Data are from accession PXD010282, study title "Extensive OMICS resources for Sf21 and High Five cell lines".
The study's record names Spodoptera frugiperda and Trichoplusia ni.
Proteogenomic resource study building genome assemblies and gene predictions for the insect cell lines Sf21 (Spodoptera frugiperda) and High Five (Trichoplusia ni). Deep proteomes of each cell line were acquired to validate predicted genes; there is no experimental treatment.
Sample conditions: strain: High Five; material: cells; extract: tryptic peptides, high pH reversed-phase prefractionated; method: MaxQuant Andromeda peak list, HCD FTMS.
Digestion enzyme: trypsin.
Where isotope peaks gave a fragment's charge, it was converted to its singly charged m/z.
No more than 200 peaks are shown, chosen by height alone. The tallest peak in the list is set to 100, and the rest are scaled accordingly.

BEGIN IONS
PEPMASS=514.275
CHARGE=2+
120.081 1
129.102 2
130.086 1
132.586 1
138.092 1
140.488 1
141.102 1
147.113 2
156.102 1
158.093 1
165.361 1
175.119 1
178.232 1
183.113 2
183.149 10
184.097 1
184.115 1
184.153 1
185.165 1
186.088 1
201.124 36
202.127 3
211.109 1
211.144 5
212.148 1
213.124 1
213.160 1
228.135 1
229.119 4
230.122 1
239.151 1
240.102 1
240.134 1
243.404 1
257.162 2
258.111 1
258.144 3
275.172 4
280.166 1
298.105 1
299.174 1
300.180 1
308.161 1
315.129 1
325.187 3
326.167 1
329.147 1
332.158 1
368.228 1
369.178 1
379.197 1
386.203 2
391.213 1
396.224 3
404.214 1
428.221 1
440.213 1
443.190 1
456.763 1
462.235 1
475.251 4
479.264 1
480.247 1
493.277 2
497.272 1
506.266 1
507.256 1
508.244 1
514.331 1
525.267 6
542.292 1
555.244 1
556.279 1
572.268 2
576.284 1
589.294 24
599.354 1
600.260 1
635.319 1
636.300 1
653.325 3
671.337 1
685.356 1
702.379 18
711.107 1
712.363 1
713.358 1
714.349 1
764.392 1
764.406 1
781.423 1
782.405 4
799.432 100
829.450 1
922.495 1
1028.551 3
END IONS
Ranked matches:
* DLPLNAEQK: high, 99%
Chemical formula: C44H74N12O16; Calculated monoisotopic mass: 1026.5346 Da; Protein: Uncharacterized protein LOC113496472 (LOC113496472, A0A7E5VT48); Organism: Trichoplusia ni; Precursor neutral mass: 1026.535 Da; Stretches of unproven order: none
Peaks accounted for:
y7 799.43
a2 201.12
y5 589.29
y6 702.38
int LP-CO 183.15
int PLNAE 525.27
int LP 211.14
b2 229.12
y2 275.17
y4 475.25
y7-NH3 782.41
int PLN 325.19
int PLNAEQ 653.33
y2-NH3 258.14
a2+i 202.13
int PLNA 396.22
y5-NH3 572.27
y1-H2O 129.10
y1 147.11
y2-H2O 257.16
y3-H2O 386.20
y3 404.21
y7-H2O 781.42
int NA 186.09
int NAE 315.13
int LP-CO+i 184.15
y6-NH3 685.36
int NAEQ 443.19
int LNA 299.17
y1-NH3 130.09
y7-H2O^2 391.21
int LN 228.14
int EQ 258.11
int AEQ 329.15
y8^2 456.76
b2+i 230.12
int LP+i 212.15
b2-H2O 211.11
int NA-CO 158.09
b3-H2O 308.16